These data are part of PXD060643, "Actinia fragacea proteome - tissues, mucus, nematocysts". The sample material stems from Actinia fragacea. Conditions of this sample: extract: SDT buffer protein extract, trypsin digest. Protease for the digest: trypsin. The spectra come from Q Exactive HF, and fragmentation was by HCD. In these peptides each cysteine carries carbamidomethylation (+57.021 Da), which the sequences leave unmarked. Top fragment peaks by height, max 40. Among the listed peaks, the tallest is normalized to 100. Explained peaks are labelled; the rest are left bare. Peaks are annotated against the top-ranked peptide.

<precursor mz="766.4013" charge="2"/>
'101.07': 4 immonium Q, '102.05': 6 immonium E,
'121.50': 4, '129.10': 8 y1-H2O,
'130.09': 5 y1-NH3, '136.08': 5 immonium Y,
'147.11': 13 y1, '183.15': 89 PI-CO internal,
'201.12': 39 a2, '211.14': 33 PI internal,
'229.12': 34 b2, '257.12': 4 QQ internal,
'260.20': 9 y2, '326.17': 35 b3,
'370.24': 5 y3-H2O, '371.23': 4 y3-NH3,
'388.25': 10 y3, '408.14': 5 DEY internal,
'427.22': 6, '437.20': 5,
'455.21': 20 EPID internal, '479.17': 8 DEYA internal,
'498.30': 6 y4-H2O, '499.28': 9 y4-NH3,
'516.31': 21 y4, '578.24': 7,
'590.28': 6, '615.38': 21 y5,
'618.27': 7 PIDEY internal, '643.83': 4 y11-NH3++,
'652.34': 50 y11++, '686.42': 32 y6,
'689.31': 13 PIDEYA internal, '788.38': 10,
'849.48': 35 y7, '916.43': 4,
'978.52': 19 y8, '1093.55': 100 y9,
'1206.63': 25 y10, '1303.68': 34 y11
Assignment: VEPIDEYAVQQLK (very strong, 99%)
PTMs: none
Monoisotopic mass: 1530.7930 Da
Cleavages seen: 11 of 12
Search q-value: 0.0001
Protein: Heat shock protein HSP 90-alpha-like (LOC116301725, A0A6P8IJR4)
Observed mass: 1530.788 Da
Residues the ladder does not order: V1-E2